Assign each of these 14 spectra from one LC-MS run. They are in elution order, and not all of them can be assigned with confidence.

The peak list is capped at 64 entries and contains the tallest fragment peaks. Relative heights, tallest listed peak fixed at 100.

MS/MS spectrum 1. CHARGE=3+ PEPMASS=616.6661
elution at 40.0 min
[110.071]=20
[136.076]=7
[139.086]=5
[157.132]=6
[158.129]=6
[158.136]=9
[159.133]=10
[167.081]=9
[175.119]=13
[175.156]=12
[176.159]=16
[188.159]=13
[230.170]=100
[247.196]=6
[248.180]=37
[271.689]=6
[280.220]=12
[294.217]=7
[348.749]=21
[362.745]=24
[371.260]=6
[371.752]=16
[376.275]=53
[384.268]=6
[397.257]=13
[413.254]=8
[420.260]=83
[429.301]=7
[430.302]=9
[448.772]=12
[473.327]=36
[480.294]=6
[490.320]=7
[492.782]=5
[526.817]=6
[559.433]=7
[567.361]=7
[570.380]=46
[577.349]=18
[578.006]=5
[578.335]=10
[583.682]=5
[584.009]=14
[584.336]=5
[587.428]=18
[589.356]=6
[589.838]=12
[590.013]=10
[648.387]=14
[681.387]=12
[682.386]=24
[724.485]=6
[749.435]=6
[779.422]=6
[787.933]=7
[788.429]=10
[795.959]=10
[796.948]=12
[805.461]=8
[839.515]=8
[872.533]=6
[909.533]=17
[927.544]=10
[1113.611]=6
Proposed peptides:
- (+229.16)-RRLS(+79.97)YNTASNK(+229.16) (confidence 0.65)
- (+229.16)-RRLSY(+79.97)NTASNK(+229.16) (confidence 0.25)
- (+229.16)-RRLSYNT(+79.97)ASNK(+229.16) (confidence 0.05)
Source protein: Large ribosomal subunit protein eL34 (RPL34, P49207)
Ion assignments (top candidate): 136.076 = immonium Y, 230.170 = whole tag, 271.689 = b2^2, 362.745 = b4-H3PO4^2, 376.275 = y1, 490.320 = y2, 577.349 = y3, 584.009 = parent-H3PO4^3, 648.387 = y4, 749.435 = y5

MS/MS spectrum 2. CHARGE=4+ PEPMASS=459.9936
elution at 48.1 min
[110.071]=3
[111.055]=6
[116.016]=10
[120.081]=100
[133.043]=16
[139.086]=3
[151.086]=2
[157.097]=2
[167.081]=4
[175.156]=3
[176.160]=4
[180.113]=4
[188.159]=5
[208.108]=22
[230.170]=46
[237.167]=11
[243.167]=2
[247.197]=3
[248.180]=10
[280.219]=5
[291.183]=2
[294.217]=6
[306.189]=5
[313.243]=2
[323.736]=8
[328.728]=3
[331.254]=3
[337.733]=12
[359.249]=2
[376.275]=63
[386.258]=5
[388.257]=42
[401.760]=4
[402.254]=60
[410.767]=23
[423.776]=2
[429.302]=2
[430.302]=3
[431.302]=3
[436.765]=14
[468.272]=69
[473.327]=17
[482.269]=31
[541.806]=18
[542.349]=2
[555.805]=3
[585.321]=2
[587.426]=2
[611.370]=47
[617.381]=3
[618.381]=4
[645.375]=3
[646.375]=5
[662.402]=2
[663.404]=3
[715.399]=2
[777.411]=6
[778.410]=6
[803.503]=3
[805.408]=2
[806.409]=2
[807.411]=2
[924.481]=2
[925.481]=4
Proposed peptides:
- (+229.16)-K(+229.16)SEC(+57.02)FSS(+79.97)PK(+229.16) (confidence 0.75)
- (+229.16)-K(+229.16)SEC(+57.02)FS(+79.97)SPK(+229.16) (confidence 0.25)
Source protein: ORC ubiquitin ligase 1 (OBI1, Q5W0B1)
Ion assignments (top candidate): 120.081 = immonium F, 133.043 = immonium C(cam), 230.170 = whole tag, 237.167 = y2^2, 294.217 = b1^2, 328.728 = b2-H2O^2, 337.733 = b2^2, 359.249 = y1-NH3, 376.275 = y1, 402.254 = b3^2, 473.327 = y2, 482.269 = b4^2, 542.349 = y3-H3PO4, 555.805 = b5^2, 587.426 = b1, 803.503 = b3

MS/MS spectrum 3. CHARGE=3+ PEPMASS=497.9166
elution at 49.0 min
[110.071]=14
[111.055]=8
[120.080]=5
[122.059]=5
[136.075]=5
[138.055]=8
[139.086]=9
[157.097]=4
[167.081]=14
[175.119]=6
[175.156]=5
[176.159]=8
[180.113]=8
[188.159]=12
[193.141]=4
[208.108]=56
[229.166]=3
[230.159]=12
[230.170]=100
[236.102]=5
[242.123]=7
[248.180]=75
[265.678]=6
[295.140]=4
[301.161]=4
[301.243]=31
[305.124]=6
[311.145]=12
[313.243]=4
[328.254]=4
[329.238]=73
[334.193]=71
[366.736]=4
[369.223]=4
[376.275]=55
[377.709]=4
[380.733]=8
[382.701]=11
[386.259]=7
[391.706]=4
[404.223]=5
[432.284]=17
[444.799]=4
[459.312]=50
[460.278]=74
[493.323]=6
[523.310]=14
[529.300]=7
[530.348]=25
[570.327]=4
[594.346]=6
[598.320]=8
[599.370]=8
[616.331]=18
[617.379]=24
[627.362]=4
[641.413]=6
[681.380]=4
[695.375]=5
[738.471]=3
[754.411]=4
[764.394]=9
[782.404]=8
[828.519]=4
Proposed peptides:
- (+229.16)-VMSS(+79.97)PSAM(+15.99)K(+229.16) (confidence 0.75)
- (+229.16)-VMS(+79.97)SPSAM(+15.99)K(+229.16) (confidence 0.20)
Source protein: BRCA1-associated RING domain protein 1 (BARD1, Q99728)
Ion assignments (top candidate): 230.170 = whole tag, 301.243 = a1, 329.238 = b1, 376.275 = y1, 432.284 = a2, 459.312 = y2-CH4SO, 460.278 = b2, 523.310 = y2, 529.300 = b3-H2O, 530.348 = y3-CH4SO, 594.346 = y3, 616.331 = b4-H3PO4, 617.379 = y4-CH4SO, 681.380 = y4

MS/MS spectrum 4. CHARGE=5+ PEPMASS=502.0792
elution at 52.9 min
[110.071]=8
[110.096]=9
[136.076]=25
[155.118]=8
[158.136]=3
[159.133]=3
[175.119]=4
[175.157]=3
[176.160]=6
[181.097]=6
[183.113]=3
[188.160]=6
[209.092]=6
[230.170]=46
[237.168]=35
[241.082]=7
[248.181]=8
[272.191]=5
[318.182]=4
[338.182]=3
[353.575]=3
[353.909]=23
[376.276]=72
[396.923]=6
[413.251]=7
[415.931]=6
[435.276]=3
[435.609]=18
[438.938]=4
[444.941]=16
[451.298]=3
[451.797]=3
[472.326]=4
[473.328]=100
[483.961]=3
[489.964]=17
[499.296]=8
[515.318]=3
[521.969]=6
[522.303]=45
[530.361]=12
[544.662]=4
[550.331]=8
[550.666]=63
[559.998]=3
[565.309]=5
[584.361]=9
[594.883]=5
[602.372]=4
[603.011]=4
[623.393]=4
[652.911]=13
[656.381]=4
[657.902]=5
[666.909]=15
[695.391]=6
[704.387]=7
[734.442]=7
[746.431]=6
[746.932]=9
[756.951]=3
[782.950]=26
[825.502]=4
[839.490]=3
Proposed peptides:
- (+229.16)-K(+229.16)K(+229.16)DEGSYS(+79.97)LEEPK(+229.16) (confidence 0.65)
- (+229.16)-K(+229.16)K(+229.16)DEGS(+79.97)YSLEEPK(+229.16) (confidence 0.30)
Source protein: Syndecan-1 (SDC1, P18827)
Ion assignments (top candidate): 136.076 = immonium Y, 230.170 = whole tag, 237.168 = y2^2, 353.909 = b3^3, 376.276 = y1, 396.923 = b4^3, 415.931 = b5^3, 444.941 = b6^3, 473.328 = y2, 499.296 = b7^3, 530.361 = b3^2, 584.361 = y3-H2O, 594.883 = b4^2, 602.372 = y3, 623.393 = b5^2, 657.902 = b6-H2O^2, 666.909 = b6^2, 782.950 = b8-H3PO4^2, 839.490 = b9-H3PO4^2

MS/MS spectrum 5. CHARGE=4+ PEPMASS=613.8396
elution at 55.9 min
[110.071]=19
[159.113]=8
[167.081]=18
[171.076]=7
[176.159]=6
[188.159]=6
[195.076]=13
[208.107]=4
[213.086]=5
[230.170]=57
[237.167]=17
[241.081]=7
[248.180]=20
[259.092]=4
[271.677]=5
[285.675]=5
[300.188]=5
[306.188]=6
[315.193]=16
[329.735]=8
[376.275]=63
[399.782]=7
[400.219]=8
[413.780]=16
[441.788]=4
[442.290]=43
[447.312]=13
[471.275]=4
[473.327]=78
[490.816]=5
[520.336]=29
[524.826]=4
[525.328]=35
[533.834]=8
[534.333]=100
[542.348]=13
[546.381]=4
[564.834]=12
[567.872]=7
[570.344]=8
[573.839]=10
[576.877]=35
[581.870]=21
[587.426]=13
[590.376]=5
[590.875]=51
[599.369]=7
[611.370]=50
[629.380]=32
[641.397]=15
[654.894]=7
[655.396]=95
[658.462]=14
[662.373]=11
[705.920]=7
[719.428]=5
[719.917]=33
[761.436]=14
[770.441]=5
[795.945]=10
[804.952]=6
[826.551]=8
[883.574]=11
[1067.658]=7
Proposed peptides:
- (+229.16)-K(+229.16)APAGPSLEETSVSS(+79.97)PK(+229.16) (confidence 0.99)
Calculated mass: 2451.3231 Da; Source protein: HEAT repeat-containing protein 6 (HEATR6, Q6AI08); Residues whose order the peaks leave open: P3-A4, S12-S15
Ion assignments: 230.170 = whole tag, 237.167 = y2^2, 241.081 = int EE-H2O, 259.092 = int EE, 271.677 = y3-H3PO4^2, 315.193 = y4-H3PO4^2, 329.735 = b2^2, 376.275 = y1, 413.780 = b4^2, 442.290 = b5^2, 473.327 = y2, 490.816 = b6^2, 525.328 = b7-H2O^2, 534.333 = b7^2, 542.348 = y3-H3PO4, 581.870 = b8-H2O^2, 587.426 = b1, 590.875 = b8^2, 629.380 = y4-H3PO4, 655.396 = b9^2, 658.462 = b2, 719.917 = b10^2, 761.436 = b11-H2O^2, 770.441 = b11^2, 804.952 = b12-H2O^2, 826.551 = b4, 883.574 = b5, 1067.658 = b7

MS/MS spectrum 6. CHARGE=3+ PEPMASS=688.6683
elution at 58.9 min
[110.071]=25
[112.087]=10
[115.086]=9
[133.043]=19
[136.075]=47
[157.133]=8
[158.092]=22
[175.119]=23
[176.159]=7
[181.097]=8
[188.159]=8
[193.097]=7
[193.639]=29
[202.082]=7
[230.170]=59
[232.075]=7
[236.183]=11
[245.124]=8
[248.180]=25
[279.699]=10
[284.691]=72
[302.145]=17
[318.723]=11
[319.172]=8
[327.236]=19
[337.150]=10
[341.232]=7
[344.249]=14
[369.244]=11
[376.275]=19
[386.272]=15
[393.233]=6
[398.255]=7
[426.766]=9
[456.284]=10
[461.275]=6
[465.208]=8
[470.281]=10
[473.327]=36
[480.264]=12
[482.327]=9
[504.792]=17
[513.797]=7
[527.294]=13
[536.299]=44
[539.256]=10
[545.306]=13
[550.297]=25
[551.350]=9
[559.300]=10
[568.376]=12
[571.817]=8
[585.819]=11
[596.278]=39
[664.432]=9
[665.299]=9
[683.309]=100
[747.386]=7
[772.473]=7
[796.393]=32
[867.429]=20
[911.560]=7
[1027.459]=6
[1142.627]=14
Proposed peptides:
- (+229.16)-RIS(+79.97)IGGGSC(+57.02)AISGGYGSR (confidence 0.99)
Calculated mass: 2062.9822 Da; Residues whose order the peaks leave open: I2-S8, G14-Y15, G16-S17
Ion assignments: 112.087 = immonium R-NH3, 133.043 = immonium C(cam), 136.075 = immonium Y, 158.092 = y1-NH3, 175.119 = y1, 193.639 = b1^2, 202.082 = int GGS, 230.170 = whole tag, 232.075 = int C(+57.02)A, 245.124 = y2-NH3, 284.691 = b3-H3PO4^2, 302.145 = y3-NH3, 319.172 = y3, 341.232 = b4-H3PO4^2, 386.272 = b1, 398.255 = b6-H3PO4^2, 426.766 = b7-H3PO4^2, 465.208 = y4-NH3, 470.281 = b8-H3PO4^2, 482.327 = b2-NH3, 539.256 = y5, 550.297 = b9-H3PO4^2, 568.376 = b3-H3PO4, 585.819 = b10-H3PO4^2, 596.278 = y6, 665.299 = y7-H2O, 683.309 = y7, 796.393 = y8, 867.429 = y9, 1027.459 = y10

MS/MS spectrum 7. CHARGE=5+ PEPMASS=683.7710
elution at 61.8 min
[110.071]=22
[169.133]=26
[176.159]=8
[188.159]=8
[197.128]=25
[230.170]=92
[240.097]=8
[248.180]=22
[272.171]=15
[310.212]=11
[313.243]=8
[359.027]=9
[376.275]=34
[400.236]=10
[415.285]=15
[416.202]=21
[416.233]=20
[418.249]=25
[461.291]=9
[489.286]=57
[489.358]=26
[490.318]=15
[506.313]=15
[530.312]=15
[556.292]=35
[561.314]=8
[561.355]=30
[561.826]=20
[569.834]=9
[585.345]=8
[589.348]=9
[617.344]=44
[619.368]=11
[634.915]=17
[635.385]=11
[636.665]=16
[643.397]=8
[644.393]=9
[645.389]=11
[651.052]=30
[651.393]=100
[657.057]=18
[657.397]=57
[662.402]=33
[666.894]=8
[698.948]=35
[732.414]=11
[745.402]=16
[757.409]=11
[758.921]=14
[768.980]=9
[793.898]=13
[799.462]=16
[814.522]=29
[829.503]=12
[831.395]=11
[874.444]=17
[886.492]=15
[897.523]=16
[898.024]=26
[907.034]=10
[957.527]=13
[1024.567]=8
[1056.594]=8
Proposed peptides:
- (+229.16)-STAQQELDGK(+229.16)PAS(+79.97)PTPVIVASHTANK(+229.16) (confidence 0.60)
- (+229.16)-STAQQELDGK(+229.16)PASPT(+79.97)PVIVASHTANK(+229.16) (confidence 0.40)
Source protein: Coatomer subunit beta' (COPB2, P35606)
Ion assignments (top candidate): 110.071 = immonium H, 230.170 = whole tag, 310.212 = int PVI, 376.275 = y1, 400.236 = y5^2, 418.249 = b2, 461.291 = a3, 489.286 = b3, 490.318 = y2, 530.312 = int DGK(+229.16), 561.355 = y3, 585.345 = y9^2, 589.348 = a4, 617.344 = b4, 643.397 = int LDGK(+229.16), 644.393 = y4-H2O, 662.402 = y4, 745.402 = b5, 758.921 = b10^2, 799.462 = y5, 874.444 = b6, 886.492 = y6, 957.527 = y7, 1056.594 = y8

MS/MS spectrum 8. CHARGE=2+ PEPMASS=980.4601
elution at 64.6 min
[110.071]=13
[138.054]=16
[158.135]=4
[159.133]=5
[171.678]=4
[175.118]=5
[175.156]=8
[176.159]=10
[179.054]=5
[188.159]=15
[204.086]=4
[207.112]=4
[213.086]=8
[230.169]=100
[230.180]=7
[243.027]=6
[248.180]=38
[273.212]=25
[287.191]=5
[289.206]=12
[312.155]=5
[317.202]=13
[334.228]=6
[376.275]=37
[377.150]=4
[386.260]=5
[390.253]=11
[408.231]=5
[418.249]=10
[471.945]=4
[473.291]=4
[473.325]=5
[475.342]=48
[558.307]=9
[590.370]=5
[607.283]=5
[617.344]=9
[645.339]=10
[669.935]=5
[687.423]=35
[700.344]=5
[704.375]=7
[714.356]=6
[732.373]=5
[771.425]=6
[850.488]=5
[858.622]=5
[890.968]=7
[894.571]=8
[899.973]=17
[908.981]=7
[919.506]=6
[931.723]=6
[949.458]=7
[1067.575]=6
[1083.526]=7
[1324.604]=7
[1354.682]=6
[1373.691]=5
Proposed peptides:
- (+229.16)-STM(+15.99)GSSFS(+79.97)YPDVK(+229.16) (confidence 0.50)
- (+229.16)-STM(+15.99)GS(+79.97)SFSYPDVK(+229.16) (confidence 0.30)
- (+229.16)-STM(+15.99)GSS(+79.97)FSYPDVK(+229.16) (confidence 0.15)
Source protein: Keratinocyte differentiation factor 1 (KDF1, Q8NAX2)
Ion assignments (top candidate): 230.169 = whole tag, 289.206 = a1, 312.155 = int PDV, 317.202 = b1, 376.275 = y1, 390.253 = a2, 418.249 = b2, 475.342 = y2, 558.307 = b4-CH4SO, 590.370 = y3, 645.339 = b5-CH4SO, 687.423 = y4, 732.373 = b6-CH4SO, 850.488 = y5, 919.506 = y6-H3PO4

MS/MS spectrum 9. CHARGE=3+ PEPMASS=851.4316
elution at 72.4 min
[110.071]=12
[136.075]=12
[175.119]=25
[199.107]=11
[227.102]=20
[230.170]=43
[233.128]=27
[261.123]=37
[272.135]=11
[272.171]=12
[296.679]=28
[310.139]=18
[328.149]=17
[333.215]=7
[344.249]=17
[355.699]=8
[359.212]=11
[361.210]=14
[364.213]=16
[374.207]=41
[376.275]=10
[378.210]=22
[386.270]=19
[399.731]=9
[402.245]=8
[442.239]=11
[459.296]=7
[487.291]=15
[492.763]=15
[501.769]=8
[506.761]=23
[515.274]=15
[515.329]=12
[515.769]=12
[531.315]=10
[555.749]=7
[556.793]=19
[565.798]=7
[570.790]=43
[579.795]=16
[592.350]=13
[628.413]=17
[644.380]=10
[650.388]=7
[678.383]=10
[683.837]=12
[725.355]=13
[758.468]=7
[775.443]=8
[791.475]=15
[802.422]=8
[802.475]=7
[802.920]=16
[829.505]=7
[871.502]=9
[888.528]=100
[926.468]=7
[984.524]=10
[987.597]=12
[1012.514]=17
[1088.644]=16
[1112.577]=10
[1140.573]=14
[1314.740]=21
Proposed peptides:
- (+229.16)-RHS(+79.97)YAGEQPETVPYLLLNR (confidence 0.99)
Calculated mass: 2551.2787 Da; Source protein: Protein FAM83B (FAM83B, Q5T0W9); Residues whose order the peaks leave open: H2-E7, P9-E10, L17-N18
Ion assignments: 110.071 = immonium H, 136.075 = immonium Y, 175.119 = y1, 199.107 = int PE-CO, 227.102 = int PE, 230.170 = whole tag, 233.128 = int PY-CO, 261.123 = int PY, 272.135 = y2-NH3, 296.679 = b3-H3PO4^2, 310.139 = int PET-H2O, 328.149 = int PET, 374.207 = int PYL, 378.210 = b4-H3PO4^2, 386.270 = b1, 402.245 = y3, 442.239 = b6-H3PO4^2, 487.291 = int PYLL, 506.761 = b7-H3PO4^2, 515.329 = y4, 555.749 = b7^2, 570.790 = b8-H3PO4^2, 592.350 = b3-H3PO4, 628.413 = y5, 683.837 = b10-H3PO4^2, 791.475 = y6, 871.502 = y7-NH3, 888.528 = y7, 987.597 = y8, 1012.514 = b7-H3PO4, 1088.644 = y9, 1140.573 = b8-H3PO4, 1314.740 = y11

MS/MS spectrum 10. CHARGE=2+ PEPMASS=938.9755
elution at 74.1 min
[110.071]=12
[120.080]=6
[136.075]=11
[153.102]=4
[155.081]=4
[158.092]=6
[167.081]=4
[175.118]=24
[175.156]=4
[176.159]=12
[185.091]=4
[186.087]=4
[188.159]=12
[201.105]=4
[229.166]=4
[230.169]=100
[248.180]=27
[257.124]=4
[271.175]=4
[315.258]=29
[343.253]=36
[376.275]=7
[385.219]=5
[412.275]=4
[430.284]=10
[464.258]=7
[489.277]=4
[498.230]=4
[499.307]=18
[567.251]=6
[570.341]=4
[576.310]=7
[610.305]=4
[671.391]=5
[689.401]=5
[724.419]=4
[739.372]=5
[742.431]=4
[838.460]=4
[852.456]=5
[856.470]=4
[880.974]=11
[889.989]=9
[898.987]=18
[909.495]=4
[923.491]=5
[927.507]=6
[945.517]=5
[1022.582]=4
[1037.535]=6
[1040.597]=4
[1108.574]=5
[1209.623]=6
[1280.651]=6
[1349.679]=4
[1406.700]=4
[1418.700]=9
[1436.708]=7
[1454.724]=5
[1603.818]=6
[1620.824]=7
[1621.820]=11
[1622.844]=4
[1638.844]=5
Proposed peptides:
- (+229.16)-LSS(+79.97)ATANALYSSNLR (confidence 0.98)
Calculated mass: 1875.9294 Da; Source protein: Protein FAM83H (FAM83H, Q6ZRV2); Residues whose order the peaks leave open: S12-L14
Ion assignments: 136.075 = immonium Y, 158.092 = y1-NH3, 175.118 = y1, 186.087 = int AN, 230.169 = whole tag, 257.124 = int ANA, 271.175 = y2-NH3, 315.258 = a1, 343.253 = b1, 385.219 = y3-NH3, 412.275 = b2-H2O, 430.284 = b2, 489.277 = y4, 499.307 = b3-H3PO4, 570.341 = b4-H3PO4, 576.310 = y5, 671.391 = b5-H3PO4, 739.372 = y6, 742.431 = b6-H3PO4, 852.456 = y7, 856.470 = b7-H3PO4, 889.989 = parent-H3PO4^2, 923.491 = y8, 927.507 = b8-H3PO4, 1037.535 = y9, 1040.597 = b9-H3PO4, 1108.574 = y10, 1209.623 = y11, 1280.651 = y12, 1349.679 = y13-H3PO4, 1436.708 = y14-H3PO4

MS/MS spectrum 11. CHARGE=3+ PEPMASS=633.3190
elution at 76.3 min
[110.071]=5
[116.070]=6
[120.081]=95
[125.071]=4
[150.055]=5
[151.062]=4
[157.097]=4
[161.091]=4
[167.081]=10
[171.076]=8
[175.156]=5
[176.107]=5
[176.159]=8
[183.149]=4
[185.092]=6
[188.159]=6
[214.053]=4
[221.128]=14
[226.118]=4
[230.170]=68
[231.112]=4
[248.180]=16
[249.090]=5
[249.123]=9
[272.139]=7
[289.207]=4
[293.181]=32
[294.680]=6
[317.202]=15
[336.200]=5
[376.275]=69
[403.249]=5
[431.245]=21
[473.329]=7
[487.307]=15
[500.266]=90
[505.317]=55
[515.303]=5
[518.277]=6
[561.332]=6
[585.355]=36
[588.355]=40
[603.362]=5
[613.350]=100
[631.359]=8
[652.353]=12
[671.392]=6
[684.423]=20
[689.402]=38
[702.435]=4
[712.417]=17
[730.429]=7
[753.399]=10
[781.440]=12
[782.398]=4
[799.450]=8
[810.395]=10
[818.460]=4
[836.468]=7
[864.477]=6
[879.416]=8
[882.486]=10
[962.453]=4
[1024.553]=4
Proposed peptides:
- (+229.16)-SNS(+79.97)LVSTFTM(+15.99)EK(+229.16) (confidence 0.55)
- (+229.16)-SNSLVS(+79.97)TFTM(+15.99)EK(+229.16) (confidence 0.35)
- (+229.16)-SNSLVST(+79.97)FTM(+15.99)EK(+229.16) (confidence 0.05)
Source protein: Pleckstrin homology domain-containing family A member 1 (PLEKHA1, Q9HB21)
Ion assignments (top candidate): 120.081 = immonium F, 221.128 = int TF-CO, 230.170 = whole tag, 231.112 = int TF-H2O, 249.090 = int TM(+15.99), 249.123 = int TF, 289.207 = a1, 317.202 = b1, 376.275 = y1, 403.249 = a2, 431.245 = b2, 487.307 = y2-H2O, 500.266 = b3-H3PO4, 505.317 = y2, 588.355 = y3-CH4SO, 613.350 = b4-H3PO4, 652.353 = y3, 689.402 = y4-CH4SO, 712.417 = b5-H3PO4, 753.399 = y4, 782.398 = a5, 799.450 = b6-H3PO4, 810.395 = b5, 836.468 = y5-CH4SO, 879.416 = b6-H2O, 1024.553 = y7-CH4SO

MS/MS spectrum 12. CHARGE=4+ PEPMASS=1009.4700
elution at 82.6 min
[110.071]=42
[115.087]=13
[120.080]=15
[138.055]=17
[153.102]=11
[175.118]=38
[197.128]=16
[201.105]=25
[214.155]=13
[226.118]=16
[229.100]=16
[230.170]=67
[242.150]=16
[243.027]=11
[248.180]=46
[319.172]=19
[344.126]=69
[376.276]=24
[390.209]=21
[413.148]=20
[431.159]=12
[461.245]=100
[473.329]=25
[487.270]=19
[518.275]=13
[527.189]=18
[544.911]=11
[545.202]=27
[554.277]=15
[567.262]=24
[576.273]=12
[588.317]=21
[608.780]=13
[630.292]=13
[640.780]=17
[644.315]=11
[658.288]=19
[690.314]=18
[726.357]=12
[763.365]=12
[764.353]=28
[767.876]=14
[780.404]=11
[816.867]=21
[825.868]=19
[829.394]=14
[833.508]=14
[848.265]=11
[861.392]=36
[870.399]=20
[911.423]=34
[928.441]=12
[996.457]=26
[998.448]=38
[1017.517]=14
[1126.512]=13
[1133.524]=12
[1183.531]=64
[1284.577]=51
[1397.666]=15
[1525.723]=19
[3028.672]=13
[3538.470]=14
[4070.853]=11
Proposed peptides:
- (+229.16)-STST(+79.97)PNVHM(+15.99)VSTTAPMDSNLIQLTGQSFSTDAAGSR (confidence 0.35)
- (+229.16)-STS(+79.97)TPNVHM(+15.99)VSTTAPMDSNLIQLTGQSFSTDAAGSR (confidence 0.25)
- (+229.16)-S(+79.97)TSTPNVHM(+15.99)VSTTAPMDSNLIQLTGQSFSTDAAGSR (confidence 0.20)
- (+229.16)-ST(+79.97)STPNVHM(+15.99)VSTTAPMDSNLIQLTGQSFSTDAAGSR (confidence 0.20)
Source protein: Serine/threonine-protein kinase A-Raf (ARAF, P10398)
Ion assignments (top candidate): 110.071 = immonium H, 120.080 = immonium F, 175.118 = y1, 201.105 = int PM-CO, 214.155 = int IQ-CO, 229.100 = int PM, 230.170 = whole tag, 242.150 = int IQ, 319.172 = y3, 344.126 = int PMD, 390.209 = y4, 431.159 = int PMDS, 461.245 = y5, 487.270 = b3-H2O, 518.275 = b8-H3PO4^2, 545.202 = int PMDSN, 567.262 = b8^2, 576.273 = y6, 588.317 = b4-H3PO4, 640.780 = b9^2, 658.288 = int PMDSNL, 690.314 = b10^2, 763.365 = y15^2, 764.353 = y8, 825.868 = b13-H2O^2, 861.392 = b14-H2O^2, 870.399 = b14^2, 911.423 = y9, 996.457 = b7, 998.448 = y10, 1126.512 = y11, 1133.524 = b8, 1183.531 = y12, 1284.577 = y13, 1397.666 = y14, 1525.723 = y15

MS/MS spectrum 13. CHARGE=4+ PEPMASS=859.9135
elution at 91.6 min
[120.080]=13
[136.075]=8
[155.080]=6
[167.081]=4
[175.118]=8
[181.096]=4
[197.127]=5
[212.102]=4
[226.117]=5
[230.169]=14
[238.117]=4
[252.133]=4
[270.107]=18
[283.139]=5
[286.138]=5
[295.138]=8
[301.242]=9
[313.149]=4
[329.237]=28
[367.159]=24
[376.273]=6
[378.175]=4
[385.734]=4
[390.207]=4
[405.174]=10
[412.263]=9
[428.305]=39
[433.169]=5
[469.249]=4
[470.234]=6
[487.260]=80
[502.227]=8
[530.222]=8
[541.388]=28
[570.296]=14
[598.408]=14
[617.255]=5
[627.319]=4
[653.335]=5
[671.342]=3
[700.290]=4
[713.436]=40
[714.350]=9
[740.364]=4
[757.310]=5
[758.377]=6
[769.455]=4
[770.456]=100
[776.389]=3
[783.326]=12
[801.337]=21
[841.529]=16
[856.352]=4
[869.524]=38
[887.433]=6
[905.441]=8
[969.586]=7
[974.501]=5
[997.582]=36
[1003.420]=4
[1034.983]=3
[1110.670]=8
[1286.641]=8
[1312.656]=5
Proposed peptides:
- (+229.16)-VVLGDGVQLPPGDYSTT(+79.97)PGGTLFSTT(+79.97)PGGTR (confidence 0.50)
- (+229.16)-VVLGDGVQLPPGDYSTTPGGT(+79.97)LFSTT(+79.97)PGGTR (confidence 0.15)
- (+229.16)-VVLGDGVQLPPGDYST(+79.97)TPGGTLFSTT(+79.97)PGGTR (confidence 0.10)
- (+229.16)-VVLGDGVQLPPGDYS(+79.97)TTPGGTLFSTT(+79.97)PGGTR (confidence 0.10)
Source protein: Eukaryotic translation initiation factor 4E-binding protein 1 (EIF4EBP1, Q13541)
Ion assignments (top candidate): 120.080 = immonium F, 136.075 = immonium Y, 155.080 = int PG, 175.118 = y1, 212.102 = int PGG, 230.169 = whole tag, 252.133 = int PPG, 270.107 = int PGD, 286.138 = int LGD, 301.242 = a1, 313.149 = int PGGT, 329.237 = b1, 367.159 = int PPGD, 390.207 = y4, 428.305 = b2, 433.169 = int PGDY, 469.249 = y5-H2O, 470.234 = y5-NH3, 487.260 = y5, 530.222 = int PPGDY, 541.388 = b3, 570.296 = y6-H3PO4, 598.408 = b4, 617.255 = int PPGDYS, 671.342 = y7-H3PO4, 713.436 = b5, 758.377 = y8-H3PO4, 770.456 = b6, 841.529 = a7, 856.352 = y8, 869.524 = b7, 905.441 = y9-H3PO4, 969.586 = a8, 997.582 = b8, 1003.420 = y9, 1110.670 = b9

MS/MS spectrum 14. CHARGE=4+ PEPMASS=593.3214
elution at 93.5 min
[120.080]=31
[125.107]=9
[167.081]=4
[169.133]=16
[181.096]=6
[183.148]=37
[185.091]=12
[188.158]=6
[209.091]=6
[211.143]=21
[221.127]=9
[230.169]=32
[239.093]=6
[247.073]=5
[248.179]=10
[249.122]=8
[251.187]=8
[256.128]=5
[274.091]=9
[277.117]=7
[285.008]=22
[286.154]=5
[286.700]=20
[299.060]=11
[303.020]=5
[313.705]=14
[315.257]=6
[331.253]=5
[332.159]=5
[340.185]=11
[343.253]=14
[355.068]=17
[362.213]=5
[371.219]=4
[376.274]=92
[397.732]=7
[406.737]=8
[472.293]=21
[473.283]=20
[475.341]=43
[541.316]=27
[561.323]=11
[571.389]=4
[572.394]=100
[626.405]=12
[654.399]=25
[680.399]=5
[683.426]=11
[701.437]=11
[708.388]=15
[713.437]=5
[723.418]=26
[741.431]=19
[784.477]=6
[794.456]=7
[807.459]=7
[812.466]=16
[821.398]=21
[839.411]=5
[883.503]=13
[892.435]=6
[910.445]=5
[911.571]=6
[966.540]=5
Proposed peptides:
- (+229.16)-LES(+79.97)LSAATTFEPLEPVK(+229.16) (confidence 0.99)
Calculated mass: 2369.2537 Da; Source protein: Nuclear pore complex protein Nup93 (NUP93, Q8N1F7); Residues whose order the peaks leave open: S3-S5, A7-E11, P12-L13
Ion assignments: 120.080 = immonium F, 183.148 = int PL-CO, 211.143 = int PL, 221.127 = int TF-CO, 230.169 = whole tag, 249.122 = int TF, 277.117 = int FE, 286.700 = y3^2, 315.257 = a1, 340.185 = int EPL, 343.253 = b1, 376.274 = y1, 472.293 = b2, 475.341 = y2, 541.316 = b3-H3PO4, 572.394 = y3, 654.399 = b4-H3PO4, 683.426 = y4-H2O, 701.437 = y4, 741.431 = b5-H3PO4, 812.466 = b6-H3PO4, 821.398 = b5-H2O, 839.411 = b5, 883.503 = b7-H3PO4, 892.435 = b6-H2O, 910.445 = b6, 911.571 = y6

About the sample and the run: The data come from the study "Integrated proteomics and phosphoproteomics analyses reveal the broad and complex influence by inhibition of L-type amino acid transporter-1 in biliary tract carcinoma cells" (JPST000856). Sampled organism(s): Homo sapiens. Conditions of this sample: strain: KKU-213; material: biliary tract cancer cells; extract: IMAC phosphopeptide enrichment. Proteolysis was carried out with trypsin. The instrument used was Q Exactive.